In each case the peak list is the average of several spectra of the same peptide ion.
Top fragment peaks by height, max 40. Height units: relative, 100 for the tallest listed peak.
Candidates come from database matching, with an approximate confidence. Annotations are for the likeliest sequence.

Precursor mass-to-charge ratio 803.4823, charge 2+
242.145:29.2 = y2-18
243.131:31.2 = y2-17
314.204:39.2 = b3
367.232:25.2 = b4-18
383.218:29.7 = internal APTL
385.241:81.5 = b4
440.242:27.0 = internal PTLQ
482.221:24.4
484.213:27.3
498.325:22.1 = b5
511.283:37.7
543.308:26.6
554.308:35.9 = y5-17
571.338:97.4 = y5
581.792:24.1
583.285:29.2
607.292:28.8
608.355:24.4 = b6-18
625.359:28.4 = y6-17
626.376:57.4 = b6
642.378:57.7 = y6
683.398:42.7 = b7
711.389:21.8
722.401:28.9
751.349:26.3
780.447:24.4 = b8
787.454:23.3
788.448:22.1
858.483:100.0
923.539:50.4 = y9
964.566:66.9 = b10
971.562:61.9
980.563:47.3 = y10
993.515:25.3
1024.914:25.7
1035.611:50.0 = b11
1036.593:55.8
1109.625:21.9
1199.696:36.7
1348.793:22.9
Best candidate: SLLALQGPLAAPTLQL
Probability: 0.99
PTMs: none
Calculated monoisotopic mass: 1604.9501 Da
Matched intensity: 56%
Order not fixed by the main ion series: S1-L3, L9-A10, P12-L16

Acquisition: Biological source: Zea mays. Fragmentation | CID.